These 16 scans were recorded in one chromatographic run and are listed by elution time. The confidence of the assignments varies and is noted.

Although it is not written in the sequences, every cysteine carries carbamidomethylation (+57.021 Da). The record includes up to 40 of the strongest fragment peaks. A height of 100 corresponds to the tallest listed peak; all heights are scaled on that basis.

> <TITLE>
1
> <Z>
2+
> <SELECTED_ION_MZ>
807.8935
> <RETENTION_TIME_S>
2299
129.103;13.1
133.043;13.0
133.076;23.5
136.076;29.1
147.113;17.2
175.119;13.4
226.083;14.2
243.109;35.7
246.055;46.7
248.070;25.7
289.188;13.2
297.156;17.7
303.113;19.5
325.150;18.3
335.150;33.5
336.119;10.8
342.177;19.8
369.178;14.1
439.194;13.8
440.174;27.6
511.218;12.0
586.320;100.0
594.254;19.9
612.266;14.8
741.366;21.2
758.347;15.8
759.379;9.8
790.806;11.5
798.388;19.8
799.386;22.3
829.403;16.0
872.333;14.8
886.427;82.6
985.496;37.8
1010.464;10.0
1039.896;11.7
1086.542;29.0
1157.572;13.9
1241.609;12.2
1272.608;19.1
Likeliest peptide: QNVDATVGAGDPAEAAK via the M+1 peak
Probability correct: 0.99
Labelled peaks:
129.103 y1-H2O
147.113 y1
226.083 b2-NH3
243.109 b2
289.188 y3
325.150 b3-NH3
342.177 b3
369.178 int PAEA
439.194 b4-H2O
440.174 b4-NH3
511.218 b5-NH3
586.320 y6
612.266 b6-NH3
798.388 prec-H2O 2+
829.403 y9
886.427 y10
985.496 y11
1086.542 y12
1157.572 y13
1272.608 y14

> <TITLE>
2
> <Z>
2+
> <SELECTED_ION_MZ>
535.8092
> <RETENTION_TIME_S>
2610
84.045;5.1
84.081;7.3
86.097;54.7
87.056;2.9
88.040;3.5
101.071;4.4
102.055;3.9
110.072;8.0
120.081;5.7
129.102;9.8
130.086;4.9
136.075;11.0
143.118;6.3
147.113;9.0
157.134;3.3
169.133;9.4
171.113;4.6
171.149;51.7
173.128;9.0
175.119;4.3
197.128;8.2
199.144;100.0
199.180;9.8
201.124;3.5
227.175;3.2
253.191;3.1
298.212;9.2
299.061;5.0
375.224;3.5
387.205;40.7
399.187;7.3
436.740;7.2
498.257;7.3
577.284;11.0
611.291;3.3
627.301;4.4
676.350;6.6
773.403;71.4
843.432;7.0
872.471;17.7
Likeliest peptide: VVVPVSDVEK
Probability correct: 0.99
Labelled peaks:
84.045 immonium E-H2O
84.081 immonium K-NH3
88.040 immonium D
102.055 immonium E
129.102 y1-H2O
130.086 y1-NH3
147.113 y1
169.133 int VP-CO
171.149 a2
197.128 int VP
199.144 b2
298.212 b3
375.224 y3
387.205 y7 2+
399.187 int PVSD
436.740 y8 2+
498.257 int PVSDV
577.284 y5
627.301 int PVSDVE
676.350 y6
773.403 y7
872.471 y8

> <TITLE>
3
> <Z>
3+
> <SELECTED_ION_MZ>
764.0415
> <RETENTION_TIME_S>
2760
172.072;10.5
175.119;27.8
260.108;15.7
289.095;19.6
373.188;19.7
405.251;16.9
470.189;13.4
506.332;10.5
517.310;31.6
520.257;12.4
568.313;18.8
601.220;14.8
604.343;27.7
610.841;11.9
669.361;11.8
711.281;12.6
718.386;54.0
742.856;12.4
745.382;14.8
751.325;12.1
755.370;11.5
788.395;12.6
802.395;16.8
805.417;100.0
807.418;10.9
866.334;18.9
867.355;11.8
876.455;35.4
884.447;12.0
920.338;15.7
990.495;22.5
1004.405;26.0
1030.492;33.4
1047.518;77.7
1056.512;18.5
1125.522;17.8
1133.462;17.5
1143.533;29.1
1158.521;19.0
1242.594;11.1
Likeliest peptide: KYLYTSQGDSVGNASNSGTALR via the M+1 peak
Probability correct: 0.99
Labelled peaks:
172.072 int GN
175.119 y1
405.251 b3
517.310 y5
568.313 b4
604.343 y6
669.361 b5
718.386 y7
742.856 b14 2+
788.395 y8-NH3
805.417 y8
876.455 y9
884.447 b7
990.495 y10
1030.492 y11-NH3
1047.518 y11
1125.522 b10-H2O
1143.533 b10
1242.594 b11

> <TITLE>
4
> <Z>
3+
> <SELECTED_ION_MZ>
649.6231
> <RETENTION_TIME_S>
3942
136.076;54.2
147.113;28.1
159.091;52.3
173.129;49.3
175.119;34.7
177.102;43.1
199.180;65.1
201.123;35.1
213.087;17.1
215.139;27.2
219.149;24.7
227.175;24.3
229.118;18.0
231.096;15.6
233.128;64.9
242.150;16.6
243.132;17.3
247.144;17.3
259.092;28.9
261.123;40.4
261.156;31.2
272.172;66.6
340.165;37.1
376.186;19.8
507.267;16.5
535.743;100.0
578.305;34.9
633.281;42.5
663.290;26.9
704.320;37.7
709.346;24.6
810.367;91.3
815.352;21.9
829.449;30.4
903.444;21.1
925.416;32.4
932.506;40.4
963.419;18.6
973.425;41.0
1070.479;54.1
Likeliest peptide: GSCQGPPIWMQAGEADNK via the M+1 peak
Probability correct: 0.90
Labelled peaks:
147.113 y1
159.091 immonium W
261.156 y2
376.186 y3
633.281 y6
704.320 y7
815.352 y8-NH3
963.419 y9
973.425 prec 2+

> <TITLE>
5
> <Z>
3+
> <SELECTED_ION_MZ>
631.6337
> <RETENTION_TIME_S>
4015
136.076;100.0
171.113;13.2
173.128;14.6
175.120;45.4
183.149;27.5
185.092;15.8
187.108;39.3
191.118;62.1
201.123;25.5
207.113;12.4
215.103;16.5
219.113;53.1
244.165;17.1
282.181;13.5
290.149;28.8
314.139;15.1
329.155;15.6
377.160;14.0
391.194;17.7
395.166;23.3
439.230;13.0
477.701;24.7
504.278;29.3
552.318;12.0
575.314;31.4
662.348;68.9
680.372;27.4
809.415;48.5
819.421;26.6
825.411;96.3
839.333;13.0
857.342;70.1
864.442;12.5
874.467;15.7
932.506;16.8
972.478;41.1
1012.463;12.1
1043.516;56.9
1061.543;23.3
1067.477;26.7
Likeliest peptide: HEQPYSDPIYSAITDR via the M+1 peak
Probability correct: 0.99
Labelled peaks:
136.076 immonium Y
175.120 y1
290.149 y2
377.160 b3-H2O
391.194 y3
395.166 b3
477.701 b8 2+
504.278 y4
575.314 y5
662.348 y6
825.411 y7
839.333 b7-H2O
857.342 b7
1067.477 b9

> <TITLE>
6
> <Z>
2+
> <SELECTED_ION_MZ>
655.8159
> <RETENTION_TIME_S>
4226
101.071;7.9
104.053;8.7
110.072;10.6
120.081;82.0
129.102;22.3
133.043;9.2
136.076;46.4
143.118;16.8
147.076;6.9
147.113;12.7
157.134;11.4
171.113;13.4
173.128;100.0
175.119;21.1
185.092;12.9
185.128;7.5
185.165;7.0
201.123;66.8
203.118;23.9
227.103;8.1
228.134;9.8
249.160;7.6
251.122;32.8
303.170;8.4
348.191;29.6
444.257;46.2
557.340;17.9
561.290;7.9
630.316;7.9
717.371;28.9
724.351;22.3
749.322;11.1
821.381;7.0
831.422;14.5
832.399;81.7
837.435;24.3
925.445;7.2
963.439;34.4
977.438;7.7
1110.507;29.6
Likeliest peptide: SIFMN[Deamidated]CLPATR
Probability correct: 0.99
Labelled peaks:
104.053 immonium M
120.081 immonium F
133.043 immonium C(cam)
173.128 a2
175.119 y1
201.123 b2
348.191 b3
444.257 y4
557.340 y5
717.371 y6
832.399 y7
963.439 y8
1110.507 y9

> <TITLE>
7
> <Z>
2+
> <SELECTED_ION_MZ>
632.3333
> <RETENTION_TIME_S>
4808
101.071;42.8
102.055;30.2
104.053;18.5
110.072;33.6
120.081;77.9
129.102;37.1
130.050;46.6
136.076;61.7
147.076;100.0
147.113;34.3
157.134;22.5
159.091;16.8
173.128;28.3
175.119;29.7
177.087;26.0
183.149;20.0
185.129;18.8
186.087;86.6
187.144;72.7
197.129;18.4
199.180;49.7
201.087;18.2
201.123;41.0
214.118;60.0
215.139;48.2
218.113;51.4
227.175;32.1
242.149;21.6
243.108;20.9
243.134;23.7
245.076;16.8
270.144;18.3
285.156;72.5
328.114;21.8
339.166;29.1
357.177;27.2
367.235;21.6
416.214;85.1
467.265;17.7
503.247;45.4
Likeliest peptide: ANVLSLYSPTAQ
Probability correct: 0.99
Labelled peaks:
101.071 immonium Q
130.050 y1-NH3
136.076 immonium Y
147.076 y1
186.087 b2
201.087 y2-NH3
218.113 y2
270.144 int PTA
285.156 b3
357.177 int SPTA
416.214 y4
467.265 b5-H2O
503.247 y5

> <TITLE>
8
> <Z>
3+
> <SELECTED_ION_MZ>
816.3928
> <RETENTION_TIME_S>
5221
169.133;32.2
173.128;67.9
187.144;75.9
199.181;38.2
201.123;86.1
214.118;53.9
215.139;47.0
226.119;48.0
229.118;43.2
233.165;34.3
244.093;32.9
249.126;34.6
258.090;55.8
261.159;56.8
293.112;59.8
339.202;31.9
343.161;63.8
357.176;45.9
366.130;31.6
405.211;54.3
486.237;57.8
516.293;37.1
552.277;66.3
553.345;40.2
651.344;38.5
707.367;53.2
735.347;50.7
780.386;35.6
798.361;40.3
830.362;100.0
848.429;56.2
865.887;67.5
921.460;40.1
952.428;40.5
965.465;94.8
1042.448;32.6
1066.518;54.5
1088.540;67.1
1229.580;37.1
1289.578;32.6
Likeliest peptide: VNELFIAPEGM[Oxidation]YTGQEVFSGNK via the M+1 peak
Probability correct: 0.98
Labelled peaks:
214.118 b2
261.159 y2
343.161 b3
357.176 int NEL
405.211 y4
552.277 y5
651.344 y6
780.386 y7
830.362 y15 2+
865.887 y16 2+
965.465 y9
1066.518 y10
1229.580 y11

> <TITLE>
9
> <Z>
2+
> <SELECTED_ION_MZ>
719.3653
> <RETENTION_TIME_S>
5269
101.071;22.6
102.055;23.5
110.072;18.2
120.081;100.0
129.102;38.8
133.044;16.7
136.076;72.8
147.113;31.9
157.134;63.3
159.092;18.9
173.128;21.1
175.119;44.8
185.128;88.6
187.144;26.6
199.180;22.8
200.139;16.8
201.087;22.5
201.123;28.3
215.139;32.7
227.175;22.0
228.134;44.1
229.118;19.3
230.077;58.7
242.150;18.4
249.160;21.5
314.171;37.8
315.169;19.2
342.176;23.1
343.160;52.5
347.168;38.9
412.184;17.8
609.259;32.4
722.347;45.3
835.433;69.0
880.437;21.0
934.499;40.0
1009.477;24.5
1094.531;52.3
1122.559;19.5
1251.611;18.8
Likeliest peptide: IAELEMEVEMLK via the M+3 peak
Probability correct: 0.25
Other contenders: anything else (prob. 0.75)
Labelled peaks:
102.055 immonium E
129.102 y1-H2O
147.113 y1
157.134 a2
185.128 b2
314.171 b3

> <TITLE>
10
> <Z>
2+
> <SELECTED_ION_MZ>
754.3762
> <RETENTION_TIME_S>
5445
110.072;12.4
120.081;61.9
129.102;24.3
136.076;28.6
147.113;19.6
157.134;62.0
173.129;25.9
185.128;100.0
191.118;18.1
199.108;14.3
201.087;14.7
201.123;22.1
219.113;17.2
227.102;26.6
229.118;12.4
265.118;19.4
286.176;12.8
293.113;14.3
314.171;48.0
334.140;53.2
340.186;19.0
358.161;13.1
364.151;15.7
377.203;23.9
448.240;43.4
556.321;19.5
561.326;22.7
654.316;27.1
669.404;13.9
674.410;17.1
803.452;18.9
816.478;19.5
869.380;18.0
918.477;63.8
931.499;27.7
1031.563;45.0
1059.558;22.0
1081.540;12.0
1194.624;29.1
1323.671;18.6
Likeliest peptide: TVPELVSQMFDNK
Probability correct: 0.60
Other contenders: anything else (prob. 0.40)
Labelled peaks:
120.081 immonium F
129.102 y1-H2O
147.113 y1
173.129 a2
201.123 b2
654.316 y11 2+
869.380 y7
1081.540 y9

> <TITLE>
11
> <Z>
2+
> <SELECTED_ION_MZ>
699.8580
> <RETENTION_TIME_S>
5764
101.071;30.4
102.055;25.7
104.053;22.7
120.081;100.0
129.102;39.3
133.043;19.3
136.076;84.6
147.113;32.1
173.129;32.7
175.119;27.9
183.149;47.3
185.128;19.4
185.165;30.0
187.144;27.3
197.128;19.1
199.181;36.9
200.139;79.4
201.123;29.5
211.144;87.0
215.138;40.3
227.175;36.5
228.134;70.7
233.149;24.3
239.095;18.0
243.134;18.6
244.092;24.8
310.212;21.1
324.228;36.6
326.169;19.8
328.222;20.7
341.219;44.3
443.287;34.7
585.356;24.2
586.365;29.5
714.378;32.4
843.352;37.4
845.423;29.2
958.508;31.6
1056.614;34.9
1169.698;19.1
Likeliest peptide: DQAAEDNVIPLIT
Probability correct: 0.75
Other contenders: anything else (prob. 0.25)
Labelled peaks:
101.071 immonium Q
102.055 y1-H2O
215.138 y2-H2O
233.149 y2
244.092 b2
328.222 y3-H2O
443.287 y4
843.352 b8

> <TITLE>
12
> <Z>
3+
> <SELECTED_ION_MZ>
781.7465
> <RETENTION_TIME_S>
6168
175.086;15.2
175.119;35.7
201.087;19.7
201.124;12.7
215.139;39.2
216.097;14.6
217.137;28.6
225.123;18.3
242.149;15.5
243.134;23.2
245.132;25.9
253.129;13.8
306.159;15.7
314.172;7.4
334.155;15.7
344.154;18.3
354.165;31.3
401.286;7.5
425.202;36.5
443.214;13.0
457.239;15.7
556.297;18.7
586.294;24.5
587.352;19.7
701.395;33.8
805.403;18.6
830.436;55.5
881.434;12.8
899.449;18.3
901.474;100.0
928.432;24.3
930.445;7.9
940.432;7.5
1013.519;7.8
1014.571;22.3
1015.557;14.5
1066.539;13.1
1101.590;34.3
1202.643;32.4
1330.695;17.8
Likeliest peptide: ELEALSQQLQTSLAENGELLR via the M+1 peak
Probability correct: 0.99
Labelled peaks:
175.119 y1
201.087 int EA
201.124 int LS
215.139 a2
216.097 int SQ
225.123 b2-H2O
242.149 int QL
243.134 b2
314.172 int LEA
344.154 int SQQ
354.165 b3-H2O
401.286 y3
425.202 b4-H2O
443.214 b4
457.239 int LSQQ
556.297 b5
587.352 y5
701.395 y6
830.436 y7
881.434 b8-H2O
899.449 b8
901.474 y8
1101.590 y10
1202.643 y11
1330.695 y12

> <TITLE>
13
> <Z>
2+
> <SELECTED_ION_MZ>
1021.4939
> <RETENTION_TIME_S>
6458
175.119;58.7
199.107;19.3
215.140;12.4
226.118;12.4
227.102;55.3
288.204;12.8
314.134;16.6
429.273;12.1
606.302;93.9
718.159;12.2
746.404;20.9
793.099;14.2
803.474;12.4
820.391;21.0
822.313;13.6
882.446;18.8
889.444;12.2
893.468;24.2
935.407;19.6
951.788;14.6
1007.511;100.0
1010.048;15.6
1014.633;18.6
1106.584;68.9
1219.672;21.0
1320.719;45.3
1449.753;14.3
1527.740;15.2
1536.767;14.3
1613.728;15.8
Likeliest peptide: YDPESETLVNFTIDELR via the M+1 peak
Probability correct: 0.99
Labelled peaks:
175.119 y1
199.107 int PE-CO
215.140 int TL
227.102 int PE
288.204 y2
314.134 int PES
746.404 y6
822.313 b7
893.468 y7
935.407 b8
1007.511 y8
1106.584 y9
1219.672 y10
1320.719 y11
1449.753 y12
1536.767 y13

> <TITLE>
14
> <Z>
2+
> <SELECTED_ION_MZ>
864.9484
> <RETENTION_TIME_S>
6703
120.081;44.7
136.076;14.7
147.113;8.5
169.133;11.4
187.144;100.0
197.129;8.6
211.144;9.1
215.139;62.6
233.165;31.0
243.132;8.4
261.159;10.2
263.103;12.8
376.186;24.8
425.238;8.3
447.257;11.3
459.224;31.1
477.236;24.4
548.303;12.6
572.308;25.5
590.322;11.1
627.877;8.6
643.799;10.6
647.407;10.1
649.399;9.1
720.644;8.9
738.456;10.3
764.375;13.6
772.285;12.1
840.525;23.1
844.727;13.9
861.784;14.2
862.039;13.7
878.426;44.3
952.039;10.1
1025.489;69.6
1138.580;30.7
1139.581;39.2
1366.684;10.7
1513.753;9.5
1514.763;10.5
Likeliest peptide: TIFDLLFNSETSNVK via the M+1 peak
Probability correct: 0.99
Labelled peaks:
120.081 immonium F
147.113 y1
187.144 a2
197.129 b2-H2O
215.139 b2
233.165 int IF-CO
261.159 int IF
263.103 int FD
376.186 int IFD
447.257 y4
459.224 b4-H2O
477.236 b4
548.303 y5
572.308 b5-H2O
590.322 b5
764.375 y7
878.426 y8
1025.489 y9
1138.580 y10
1139.581 y10 iso1
1366.684 y12
1513.753 y13
1514.763 y13 iso1

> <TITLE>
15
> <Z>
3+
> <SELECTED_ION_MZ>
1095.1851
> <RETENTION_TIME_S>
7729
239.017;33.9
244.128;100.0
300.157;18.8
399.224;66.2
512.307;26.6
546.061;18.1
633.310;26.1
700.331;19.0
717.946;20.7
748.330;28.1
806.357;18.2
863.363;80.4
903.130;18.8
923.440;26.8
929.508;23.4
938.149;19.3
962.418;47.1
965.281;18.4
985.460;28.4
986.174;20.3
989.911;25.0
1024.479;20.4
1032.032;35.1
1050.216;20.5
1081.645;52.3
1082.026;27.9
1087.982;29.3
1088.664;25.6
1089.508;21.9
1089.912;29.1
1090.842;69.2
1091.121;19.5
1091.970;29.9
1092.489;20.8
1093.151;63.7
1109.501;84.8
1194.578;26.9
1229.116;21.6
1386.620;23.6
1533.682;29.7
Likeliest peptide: AVLDLPTLDASNPNDNVFNYFVDDTGNWR via the M+1 peak
Probability correct: 0.90
Labelled peaks:
300.157 int LDA
399.224 b4
512.307 b5
633.310 y5
748.330 y6
863.363 y7
1109.501 y9
1533.682 y12

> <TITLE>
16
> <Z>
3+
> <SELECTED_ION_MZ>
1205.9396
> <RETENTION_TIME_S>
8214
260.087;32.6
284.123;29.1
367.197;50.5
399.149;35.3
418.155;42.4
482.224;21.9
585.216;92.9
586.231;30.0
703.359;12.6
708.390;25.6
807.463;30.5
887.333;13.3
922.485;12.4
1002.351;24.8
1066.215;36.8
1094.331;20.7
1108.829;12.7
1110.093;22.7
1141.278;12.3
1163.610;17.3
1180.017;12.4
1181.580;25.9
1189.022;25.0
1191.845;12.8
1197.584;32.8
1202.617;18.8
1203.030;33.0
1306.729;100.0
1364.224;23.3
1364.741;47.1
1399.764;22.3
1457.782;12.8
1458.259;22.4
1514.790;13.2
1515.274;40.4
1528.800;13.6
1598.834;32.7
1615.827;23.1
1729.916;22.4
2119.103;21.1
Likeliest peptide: ASSGDPADDADPALLVNYILSHQDLLDVLLDGYK via the M+2 peak
Probability correct: 0.90
Labelled peaks:
260.087 int SGD
284.123 int DPA
367.197 y3
399.149 int DPAD
418.155 b5
482.224 y4
585.216 int PADDAD
708.390 y6
807.463 y7
887.333 b10
922.485 y8
1002.351 b11
1181.580 y33 3+
1306.729 y23 2+
1364.224 y24 2+
1399.764 y25 2+
1514.790 y27 2+
1528.800 y13
1598.834 y29 2+
1615.827 y14
2119.103 y18

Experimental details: The sample was obtained from Giardia lamblia ATCC 50803. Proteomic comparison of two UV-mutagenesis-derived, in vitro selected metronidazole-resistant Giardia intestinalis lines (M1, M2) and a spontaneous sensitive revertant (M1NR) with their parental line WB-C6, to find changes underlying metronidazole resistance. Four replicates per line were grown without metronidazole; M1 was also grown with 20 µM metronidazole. The sample: material: trophozoite cells; medium: TYI-S-33; strain: WB-C6; genotype: parental, metronidazole sensitive. Digestion enzyme: trypsin. The instrument was Q Exactive Plus, and the fragmentation method was HCD.